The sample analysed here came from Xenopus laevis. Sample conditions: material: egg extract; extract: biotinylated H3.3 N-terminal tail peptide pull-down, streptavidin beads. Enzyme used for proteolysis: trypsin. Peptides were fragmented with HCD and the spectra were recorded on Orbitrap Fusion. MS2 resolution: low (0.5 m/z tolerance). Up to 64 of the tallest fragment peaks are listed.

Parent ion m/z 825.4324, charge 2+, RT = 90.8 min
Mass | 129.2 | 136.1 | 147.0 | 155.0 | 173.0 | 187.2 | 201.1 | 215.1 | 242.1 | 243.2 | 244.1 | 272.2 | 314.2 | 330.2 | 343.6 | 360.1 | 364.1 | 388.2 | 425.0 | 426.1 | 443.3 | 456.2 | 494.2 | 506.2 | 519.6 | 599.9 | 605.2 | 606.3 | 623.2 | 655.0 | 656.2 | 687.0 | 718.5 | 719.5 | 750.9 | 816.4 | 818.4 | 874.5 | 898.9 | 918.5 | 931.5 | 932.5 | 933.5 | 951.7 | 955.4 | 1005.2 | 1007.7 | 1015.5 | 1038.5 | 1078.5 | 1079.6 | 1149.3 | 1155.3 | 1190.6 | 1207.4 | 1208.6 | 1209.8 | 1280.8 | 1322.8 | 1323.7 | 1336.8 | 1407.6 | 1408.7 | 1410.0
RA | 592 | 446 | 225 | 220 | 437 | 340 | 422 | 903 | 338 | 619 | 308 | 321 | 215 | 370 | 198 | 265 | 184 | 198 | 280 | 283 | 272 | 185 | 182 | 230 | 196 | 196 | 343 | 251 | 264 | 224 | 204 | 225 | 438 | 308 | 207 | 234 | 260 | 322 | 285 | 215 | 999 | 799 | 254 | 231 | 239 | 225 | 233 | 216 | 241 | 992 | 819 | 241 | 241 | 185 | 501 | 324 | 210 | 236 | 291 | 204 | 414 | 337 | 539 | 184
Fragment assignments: 272.2 -> y2 +PR; 506.2 -> y4 +SF; 605.2 -> y5 +V; 718.5 -> y6 +I; 874.5 -> y8 +GV; 931.5 -> y9 +G; 1078.5 -> y10 +F; 1207.4 -> y11 +E; 1336.8 -> y12 +E; 1407.6 -> y13 +A; 243.2 -> b2 +EI; 314.2 -> b3 +A; 443.3 -> b4 +E; 1190.6 -> y11-NH3; 215.1 -> a2; 816.4 -> prec-H2O++; 1079.6 -> y10 isotope; 1208.6 -> y11 isotope
Proposed sequence: EIAEEFGGVIVSFPR, probability 0.99
Mods: none
Elemental formula: C76H116N18O23
Calculated mass: 1648.8461 Da
Measured neutral mass: 1648.850 Da